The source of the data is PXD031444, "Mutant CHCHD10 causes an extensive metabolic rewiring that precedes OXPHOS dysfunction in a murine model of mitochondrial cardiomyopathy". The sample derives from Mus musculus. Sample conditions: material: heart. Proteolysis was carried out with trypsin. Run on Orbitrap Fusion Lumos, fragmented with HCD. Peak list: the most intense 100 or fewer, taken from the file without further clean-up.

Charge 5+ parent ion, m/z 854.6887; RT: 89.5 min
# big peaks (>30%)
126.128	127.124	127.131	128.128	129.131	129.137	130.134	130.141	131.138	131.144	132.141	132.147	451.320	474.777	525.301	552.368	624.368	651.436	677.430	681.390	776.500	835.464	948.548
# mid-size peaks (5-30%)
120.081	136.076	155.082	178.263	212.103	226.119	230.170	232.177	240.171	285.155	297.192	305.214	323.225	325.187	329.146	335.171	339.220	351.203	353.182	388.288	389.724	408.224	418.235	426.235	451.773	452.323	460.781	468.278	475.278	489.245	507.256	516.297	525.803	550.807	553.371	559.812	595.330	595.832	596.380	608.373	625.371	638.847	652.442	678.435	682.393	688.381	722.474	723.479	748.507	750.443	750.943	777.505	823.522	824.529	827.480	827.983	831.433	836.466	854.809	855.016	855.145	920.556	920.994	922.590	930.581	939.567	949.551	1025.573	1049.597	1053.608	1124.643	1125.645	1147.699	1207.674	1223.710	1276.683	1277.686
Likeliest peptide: (tmtpro)-YGVGPGITSASVVANYPFK(tmtpro)VPGPPGTPQVTAVTK(tmtpro) - 99%
Modified residues: a TMTpro tag on the N-terminus, a TMTpro tag on K19 and a TMTpro tag on K34 | Elemental formula: C179[13C]21H317N41[15N]6O54 | Error: +0.9 ppm | Cleavages seen: 17 of 33 | Protein match: Titin (Ttn, A2ASS6) | Location: 23028-23061 | Protein's organism: Mus musculus | Measured neutral mass: 4268.407 Da
Identified fragments: 552.368 [y2]; 131.144 [reporter]; 132.141 [reporter]; 127.131 [reporter]; 835.464 [b6]; 624.368 [b3]; 681.390 [b4]; 451.320 [y1]; 651.436 [y3]; 525.301 [b2]; 776.500 [int. PFK(tmtpro)V]; 948.548 [b7]; 128.128 [reporter]; 132.147 [reporter]; 131.138 [reporter]; 126.128 [reporter]; 130.134 [reporter]; 127.124 [reporter]; 129.137 [reporter]; 130.141 [reporter]; 677.430 [int. PFK(tmtpro)]; 129.131 [reporter]; 226.119 [int. PQ]; 823.522 [y5]; 722.474 [y4]; 305.214 [whole tag]; 836.466 [b6+i]; 682.393 [b4+i]; 949.551 [b7+i]; 553.371 [y2+i]; 325.187 [int. PQV]; 777.505 [int. PFK(tmtpro)V+i]; 625.371 [b3+i]; 750.443 [y12²⁺]; 507.256 [int. PGPPGT]; 468.278 [b1]; 1147.699 [y8]; 155.082 [int. GP]; 827.480 [y14²⁺]; 1276.683 [b11-H2O]; 750.943 [y12²⁺+i]; 1049.597 [b8]; 426.235 [int. TPQV]; 652.442 [y3+i]; 678.435 [int. PFK(tmtpro)+i]; 353.182 [int. PPGT]; 1207.674 [b10]; 920.556 [a7]; 452.323 [y1+i]; 922.590 [y6]; 212.103 [int. GPG]; 827.983 [y14²⁺+i]; 1277.686 [b11-H2O+i]; 120.081 [F immonium]; 136.076 [Y immonium]; 351.203 [int. VPGP]; 824.529 [y5+i]; 285.155 [int. VAN]; 723.479 [y4+i]